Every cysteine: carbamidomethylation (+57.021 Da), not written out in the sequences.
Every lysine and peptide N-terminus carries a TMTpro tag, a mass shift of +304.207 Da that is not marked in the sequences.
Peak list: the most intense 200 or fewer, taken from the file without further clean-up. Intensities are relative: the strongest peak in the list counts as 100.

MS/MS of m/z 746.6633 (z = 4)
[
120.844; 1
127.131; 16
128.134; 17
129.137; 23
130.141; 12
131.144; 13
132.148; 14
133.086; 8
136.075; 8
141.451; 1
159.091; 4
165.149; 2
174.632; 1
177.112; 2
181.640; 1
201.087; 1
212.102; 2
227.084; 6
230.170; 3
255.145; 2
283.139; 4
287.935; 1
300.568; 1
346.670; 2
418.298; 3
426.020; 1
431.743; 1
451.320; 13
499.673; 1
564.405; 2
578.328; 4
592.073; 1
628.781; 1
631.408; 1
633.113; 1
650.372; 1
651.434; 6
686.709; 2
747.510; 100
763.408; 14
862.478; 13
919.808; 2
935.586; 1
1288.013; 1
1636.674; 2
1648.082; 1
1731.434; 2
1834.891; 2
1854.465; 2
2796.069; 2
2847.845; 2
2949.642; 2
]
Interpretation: LCANVPGQWAIQTALGGYQSIK 90%
Molecular formula: C122[13C]14H217N31[15N]4O37S; Monoisotopic mass: 2982.6246 Da; Mass error: -0.2 ppm; Intensity explained: 50%; Bond coverage: 7 of 21; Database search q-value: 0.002; Precursor neutral mass: 2982.624 Da; Order not fixed by the main ion series: A3-N4, P6-Q19
Identified fragments:
129.137,reporter ion
128.134,reporter ion
127.131,reporter ion
763.408,b4+
132.148,reporter ion
131.144,reporter ion
862.478,b5+
451.320,y1+
130.141,reporter ion
136.075,Y immonium
651.434,y3+
159.091,W immonium
283.139,internal PGQ
578.328,b2+
418.298,b1+
564.405,y2+

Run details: The proteins underwent trypsin digestion. Source instrument: Orbitrap Exploris 480. Multiply charged fragments may be listed at their singly charged m/z, since the data were charge-deconvoluted.